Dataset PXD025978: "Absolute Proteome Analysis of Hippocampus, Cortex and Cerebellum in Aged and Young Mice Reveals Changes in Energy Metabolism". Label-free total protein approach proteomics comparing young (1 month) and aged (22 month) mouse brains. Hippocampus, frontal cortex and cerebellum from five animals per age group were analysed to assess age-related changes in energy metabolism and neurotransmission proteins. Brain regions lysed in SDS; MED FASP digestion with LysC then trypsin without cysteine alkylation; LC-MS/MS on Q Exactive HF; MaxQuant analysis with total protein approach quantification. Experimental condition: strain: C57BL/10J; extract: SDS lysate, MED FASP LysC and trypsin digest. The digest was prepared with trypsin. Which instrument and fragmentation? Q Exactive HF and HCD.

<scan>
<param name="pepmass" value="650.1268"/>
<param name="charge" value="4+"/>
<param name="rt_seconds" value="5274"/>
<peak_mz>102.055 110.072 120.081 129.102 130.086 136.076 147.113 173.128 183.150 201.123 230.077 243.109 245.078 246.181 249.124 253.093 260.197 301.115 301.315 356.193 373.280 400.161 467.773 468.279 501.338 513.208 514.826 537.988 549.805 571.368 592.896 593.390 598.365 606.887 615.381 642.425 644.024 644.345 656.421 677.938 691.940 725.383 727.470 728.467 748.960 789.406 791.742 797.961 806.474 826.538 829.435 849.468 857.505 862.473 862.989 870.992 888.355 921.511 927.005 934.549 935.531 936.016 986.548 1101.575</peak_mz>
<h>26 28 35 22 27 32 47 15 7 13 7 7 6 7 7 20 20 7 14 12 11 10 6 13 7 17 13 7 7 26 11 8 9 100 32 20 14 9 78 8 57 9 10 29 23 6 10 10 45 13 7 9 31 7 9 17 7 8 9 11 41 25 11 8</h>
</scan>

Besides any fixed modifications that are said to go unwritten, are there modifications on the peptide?
No, there is none to report.

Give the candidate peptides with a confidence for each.
  ARIAPRHILLAVANDEELNQLLK (0.99)

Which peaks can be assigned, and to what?
ion	m/z
y1	147.113
y2	260.197
y3	373.280
y4	501.338
y5	615.381
y6	728.467
y7	857.505
y8	986.548
y9	1101.575
b9++	514.826
b10++	571.368
b11++	606.887
b12++	656.421
b13++	691.940
b14++	748.960
b15++	806.474
b15+++	537.988
b16++	870.992
y1-H2O	129.102
y1-NH3	130.086
b15-NH3++	797.961
b17-NH3++	927.005
ND internal	230.077
NQ internal	243.109
DE internal	245.078
AND internal	301.115
LNQ internal	356.193
E immonium	102.055
H immonium	110.072
Likely co-fragmented peptide: DHFLMDEHVVGTPLLVK, 3+, precursor 650.68. Ions: y2 246.181, b2 253.093, b3 400.161, y7 727.470, y8 826.538, b7 888.355